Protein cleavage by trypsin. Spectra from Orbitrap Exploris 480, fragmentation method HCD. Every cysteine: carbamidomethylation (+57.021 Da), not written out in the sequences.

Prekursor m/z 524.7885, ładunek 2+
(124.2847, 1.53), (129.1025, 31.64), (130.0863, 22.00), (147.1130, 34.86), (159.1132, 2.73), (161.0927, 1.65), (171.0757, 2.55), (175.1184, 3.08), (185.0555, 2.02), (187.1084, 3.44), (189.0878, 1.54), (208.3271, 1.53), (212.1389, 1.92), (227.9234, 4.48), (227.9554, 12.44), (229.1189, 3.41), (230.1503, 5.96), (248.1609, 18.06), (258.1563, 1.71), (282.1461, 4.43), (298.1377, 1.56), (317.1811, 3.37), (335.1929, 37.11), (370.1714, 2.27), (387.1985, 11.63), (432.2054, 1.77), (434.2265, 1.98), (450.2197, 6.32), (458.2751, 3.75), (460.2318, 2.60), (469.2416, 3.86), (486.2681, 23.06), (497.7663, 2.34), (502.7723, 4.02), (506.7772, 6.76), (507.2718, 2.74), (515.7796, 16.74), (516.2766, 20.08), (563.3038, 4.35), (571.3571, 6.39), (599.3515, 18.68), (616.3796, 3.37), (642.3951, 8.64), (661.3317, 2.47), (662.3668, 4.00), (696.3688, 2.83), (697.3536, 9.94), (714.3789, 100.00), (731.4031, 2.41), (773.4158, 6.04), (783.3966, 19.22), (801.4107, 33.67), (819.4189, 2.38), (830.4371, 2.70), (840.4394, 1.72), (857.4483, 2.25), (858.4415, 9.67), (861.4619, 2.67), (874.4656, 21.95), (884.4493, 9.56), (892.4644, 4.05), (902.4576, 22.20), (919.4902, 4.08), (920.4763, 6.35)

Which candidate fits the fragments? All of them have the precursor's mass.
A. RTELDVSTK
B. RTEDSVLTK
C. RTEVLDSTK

RTEVLDSTK, option C. Matched b and y ions by option: 10 for A, 8 for B and 14 for C.

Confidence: secure, 99%
Peak labels: 129.1025: y(1)-H2O | 130.0863: y(1)-NH3 | 147.1130: y(1) | 161.0927: ST-CO internal | 171.0757: ST-H2O internal | 189.0878: ST internal | 229.1189: EV internal | 230.1503: y(2)-H2O | 248.1609: y(2) | 258.1563: b(2) | 317.1811: y(3)-H2O | 335.1929: y(3) | 370.1714: b(3)-NH3 | 387.1985: b(3) | 432.2054: y(4)-H2O | 450.2197: y(4) | 458.2751: a(4) | 469.2416: b(4)-NH3 | 486.2681: b(4) | 515.7796: prec-H2O++ | 516.2766: prec-NH3++ | 563.3038: y(5) | 571.3571: a(5) | 599.3515: b(5) | 662.3668: y(6) | 696.3688: b(6)-H2O | 697.3536: b(6)-NH3 | 714.3789: b(6) | 773.4158: a(7) | 783.3966: b(7)-H2O | 801.4107: b(7) | 874.4656: a(8) | 884.4493: b(8)-H2O | 892.4644: y(8) | 902.4576: b(8)